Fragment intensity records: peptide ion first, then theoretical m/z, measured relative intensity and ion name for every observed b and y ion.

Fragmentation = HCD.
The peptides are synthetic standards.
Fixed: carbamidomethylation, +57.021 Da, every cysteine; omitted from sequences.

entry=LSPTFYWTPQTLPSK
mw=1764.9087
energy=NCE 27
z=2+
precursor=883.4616
147.113,4 y(1) / 201.123,8 b(2) / 234.145,6 y(2) / 331.198,100 y(3) /
399.224,5 b(4) / 444.282,10 y(4) / 545.329,10 y(5) / 546.292,9 b(5) /
770.441,83 y(7) / 783.404,88 y(13)²⁺ / 826.920,8 y(14)²⁺ / 871.488,66 y(8) /
895.435,10 b(7) / 996.483,5 b(8) / 1057.568,78 y(9) / 1220.631,66 y(10) /
1367.699,34 y(11) / 1468.747,11 y(12) / 1565.800,7 y(13)

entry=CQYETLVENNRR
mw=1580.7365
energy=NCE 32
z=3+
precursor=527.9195
175.119,3 y(1) / 280.157,5 y(4)²⁺ / 289.096,12 b(2) / 344.678,2 y(5)²⁺ /
394.212,5 y(6)²⁺ / 450.754,7 y(7)²⁺ / 452.160,2 b(3) / 501.278,27 y(8)²⁺ /
559.306,1 y(4) / 565.799,32 y(9)²⁺ / 647.331,100 y(10)²⁺ / 688.349,2 y(5) /
711.360,11 y(11)²⁺

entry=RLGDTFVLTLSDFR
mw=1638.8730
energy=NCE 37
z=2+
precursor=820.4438
175.119,20 y(1) / 322.187,100 y(2) / 442.241,28 b(4) / 690.357,6 b(6) /
738.378,2 y(6) / 789.425,5 b(7) / 902.509,6 b(8) / 950.531,2 y(8) /
1003.557,4 b(9) / 1097.599,4 y(9) / 1198.647,11 y(10) / 1203.673,4 b(11) /
1318.700,35 b(12) / 1370.695,4 y(12) / 1483.779,4 y(13)